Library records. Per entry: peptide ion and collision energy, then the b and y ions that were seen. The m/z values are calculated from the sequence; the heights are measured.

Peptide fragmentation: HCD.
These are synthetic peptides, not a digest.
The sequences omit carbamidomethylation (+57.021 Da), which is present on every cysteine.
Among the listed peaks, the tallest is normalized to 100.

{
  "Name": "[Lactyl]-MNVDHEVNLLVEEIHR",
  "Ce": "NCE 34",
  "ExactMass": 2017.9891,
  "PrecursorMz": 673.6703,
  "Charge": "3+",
  "msms": [[156.593,1,"y2^2+"],[175.119,27,"y1"],[204.069,7,"b1"],[312.178,11,"y2"],[318.112,9,"b2"],[342.177,2,"y5^2+"],[391.711,5,"y6^2+"],[417.180,3,"b3"],[425.262,16,"y3"],[448.253,1,"y7^2+"],[449.192,1,"b7^2+"],[506.214,2,"b8^2+"],[554.305,28,"y4"],[562.756,6,"b9^2+"],[669.266,10,"b5"],[683.347,74,"y5"],[782.416,100,"y6"],[798.309,27,"b6"],[801.915,2,"y13^2+"],[895.500,29,"y7"],[897.377,28,"b7"],[908.471,1,"y15^2+"],[1008.584,5,"y8"],[1011.420,79,"b8"],[1122.627,5,"y9"],[1124.504,46,"b9"],[1221.695,3,"y10"],[1237.588,10,"b10"],[1336.657,1,"b11"],[1350.738,1,"y11"]]
}

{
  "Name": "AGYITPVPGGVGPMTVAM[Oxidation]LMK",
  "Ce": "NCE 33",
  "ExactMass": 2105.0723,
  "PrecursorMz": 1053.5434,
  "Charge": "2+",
  "msms": [[147.113,19,"y1"],[278.153,16,"y2"],[292.129,81,"b3"],[391.237,5,"y3"],[405.213,11,"b4"],[506.261,23,"b5"],[538.273,10,"y4"],[603.314,5,"b6"],[609.310,12,"y5"],[702.382,15,"b7"],[702.856,54,"y14^2+"],[809.426,8,"y7"],[856.456,5,"b9"],[1037.519,17,"y9"],[1094.541,39,"y10"],[1193.609,6,"y11"],[1307.652,11,"y13"],[1404.705,100,"y14"],[1503.773,8,"y15"],[1600.826,32,"y16"],[1701.874,5,"y17"]]
}

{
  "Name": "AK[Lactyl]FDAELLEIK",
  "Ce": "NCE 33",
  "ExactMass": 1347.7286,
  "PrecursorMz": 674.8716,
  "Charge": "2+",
  "msms": [[147.113,20,"y1"],[260.197,19,"y2"],[272.160,70,"b2"],[389.239,16,"y3"],[419.229,6,"b3"],[502.324,15,"y4"],[534.256,3,"b4"],[615.408,10,"y5"],[744.450,7,"y6"],[815.487,22,"y7"],[847.420,4,"b7"],[930.514,45,"y8"],[1077.583,100,"y9"],[1089.546,2,"b9"]]
}